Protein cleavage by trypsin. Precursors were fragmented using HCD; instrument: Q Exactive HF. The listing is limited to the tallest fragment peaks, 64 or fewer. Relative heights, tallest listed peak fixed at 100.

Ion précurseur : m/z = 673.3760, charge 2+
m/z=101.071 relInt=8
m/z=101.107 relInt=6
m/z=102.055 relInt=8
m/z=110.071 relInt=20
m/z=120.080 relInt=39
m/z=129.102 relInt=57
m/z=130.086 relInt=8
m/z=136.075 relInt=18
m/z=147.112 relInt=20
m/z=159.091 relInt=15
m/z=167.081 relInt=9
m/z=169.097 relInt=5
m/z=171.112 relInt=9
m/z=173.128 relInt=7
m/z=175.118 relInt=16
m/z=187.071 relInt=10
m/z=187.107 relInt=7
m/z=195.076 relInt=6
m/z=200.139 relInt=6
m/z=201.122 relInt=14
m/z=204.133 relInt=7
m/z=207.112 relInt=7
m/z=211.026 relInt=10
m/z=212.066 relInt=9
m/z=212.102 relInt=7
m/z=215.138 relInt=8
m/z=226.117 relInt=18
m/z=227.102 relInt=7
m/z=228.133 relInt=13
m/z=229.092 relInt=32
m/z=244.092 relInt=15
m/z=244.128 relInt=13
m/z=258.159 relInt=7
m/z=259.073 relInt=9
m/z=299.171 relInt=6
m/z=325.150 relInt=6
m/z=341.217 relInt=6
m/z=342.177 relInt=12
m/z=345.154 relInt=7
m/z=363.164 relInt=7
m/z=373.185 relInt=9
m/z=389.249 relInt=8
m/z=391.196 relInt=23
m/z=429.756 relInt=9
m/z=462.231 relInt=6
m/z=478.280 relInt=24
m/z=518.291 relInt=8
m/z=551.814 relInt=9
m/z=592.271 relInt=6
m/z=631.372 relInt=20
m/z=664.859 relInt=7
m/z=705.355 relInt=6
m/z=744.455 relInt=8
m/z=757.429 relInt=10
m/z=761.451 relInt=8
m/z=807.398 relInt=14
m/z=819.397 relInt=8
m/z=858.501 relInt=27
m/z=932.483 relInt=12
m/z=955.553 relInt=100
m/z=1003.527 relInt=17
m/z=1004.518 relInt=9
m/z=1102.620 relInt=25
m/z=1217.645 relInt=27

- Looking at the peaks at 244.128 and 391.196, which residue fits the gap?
  A difference of 147.068 is observed; it matches phenylalanine (F), residue mass 147.068.

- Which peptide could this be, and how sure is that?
  * KDFPNILETLR	confident, 99%

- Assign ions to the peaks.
  101.11 = a1, 102.06 = imm E, 120.08 = imm F, 175.12 = y1, 200.14 = NI-28 internal, 212.10 = PN internal, 215.14 = TL internal, 226.12 = b2-18, 227.10 = b2-17, 228.13 = NI internal, 244.13 = b2, 341.22 = NIL internal, 373.19 = b3-18, 389.25 = y3, 391.20 = b3, 429.76 = y7^2, 478.28 = y8^2, 518.29 = y4, 551.81 = y9^2, 631.37 = y5, 664.86 = p-17^2, 744.46 = y6, 858.50 = y7, 955.55 = y8, 1102.62 = y9, 1217.65 = y10

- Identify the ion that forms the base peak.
  m/z: 955.553 | Ion: y8 | Description: the last 8 residues (PNILETLR), charge 1+

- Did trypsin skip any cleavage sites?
  Cleavage did not occur after K1; the total is 1.

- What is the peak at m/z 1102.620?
  m/z 1102.620 represents y9, namely the last 9 residues (FPNILETLR), charge 1+.